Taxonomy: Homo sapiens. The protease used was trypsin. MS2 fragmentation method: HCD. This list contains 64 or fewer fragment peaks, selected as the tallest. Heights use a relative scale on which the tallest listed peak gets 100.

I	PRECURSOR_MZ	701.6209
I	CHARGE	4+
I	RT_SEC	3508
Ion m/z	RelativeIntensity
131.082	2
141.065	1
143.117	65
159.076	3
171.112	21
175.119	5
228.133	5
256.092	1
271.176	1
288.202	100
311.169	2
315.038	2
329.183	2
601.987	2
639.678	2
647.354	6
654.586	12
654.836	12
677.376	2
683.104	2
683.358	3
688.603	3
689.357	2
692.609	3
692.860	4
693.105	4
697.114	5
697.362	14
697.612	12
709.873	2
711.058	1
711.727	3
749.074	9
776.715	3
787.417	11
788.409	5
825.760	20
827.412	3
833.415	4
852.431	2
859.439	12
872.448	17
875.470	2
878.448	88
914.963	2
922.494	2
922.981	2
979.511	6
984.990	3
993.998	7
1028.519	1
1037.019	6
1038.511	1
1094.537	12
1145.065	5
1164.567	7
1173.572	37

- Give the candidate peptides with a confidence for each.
  GLGTDDNTLIRVMVSRAEIDMLDIR [0.90]

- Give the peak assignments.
  131.082 int GT-CO
141.065 int GT-H2O
143.117 a(2)
159.076 int GT
171.112 b(2)
175.119 y(1)
228.133 b(3)
271.176 y(2)-NH3
288.202 y(2)
311.169 b(4)-H2O
329.183 b(4)
601.987 y(15)+++
639.678 y(16)+++
647.354 y(5)
677.376 y(17)+++
697.114 parent-H2O++++
697.362 parent-NH3++++
697.612 parent-NH3++++ iso1
711.058 y(18)+++
749.074 y(19)+++
787.417 y(20)+++
825.760 y(21)+++
859.439 y(22)+++
875.470 y(7)
878.448 y(23)+++